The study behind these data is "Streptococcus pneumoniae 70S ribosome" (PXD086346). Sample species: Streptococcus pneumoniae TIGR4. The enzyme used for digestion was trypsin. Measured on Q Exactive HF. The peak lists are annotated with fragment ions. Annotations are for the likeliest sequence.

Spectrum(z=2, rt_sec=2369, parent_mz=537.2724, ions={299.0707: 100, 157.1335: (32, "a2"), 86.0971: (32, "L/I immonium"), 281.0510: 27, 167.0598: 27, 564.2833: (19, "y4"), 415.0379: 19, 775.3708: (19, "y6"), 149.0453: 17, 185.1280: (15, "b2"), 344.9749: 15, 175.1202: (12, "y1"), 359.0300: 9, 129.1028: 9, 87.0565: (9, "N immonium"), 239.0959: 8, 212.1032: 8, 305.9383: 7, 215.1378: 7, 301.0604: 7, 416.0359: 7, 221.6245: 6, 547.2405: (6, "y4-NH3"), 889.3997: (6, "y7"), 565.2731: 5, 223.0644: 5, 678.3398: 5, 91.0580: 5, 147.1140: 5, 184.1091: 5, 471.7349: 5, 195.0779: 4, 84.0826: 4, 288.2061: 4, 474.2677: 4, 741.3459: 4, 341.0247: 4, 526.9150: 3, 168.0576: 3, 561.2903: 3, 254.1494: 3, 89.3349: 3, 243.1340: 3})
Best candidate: ALNPNPYER
Probability: 98%
PTMs: none; Elemental formula: C47H72N14O15; Error: +0.1 ppm; Share of listed intensity explained: 30%; Protein: Cell wall surface anchor family protein (SP_0462, A0A0H2UNT6); Protein positions: 174-182; Measured neutral mass: 1072.530 Da; Order not shown by the fragments: A1-L2, P4-N5, P6-E8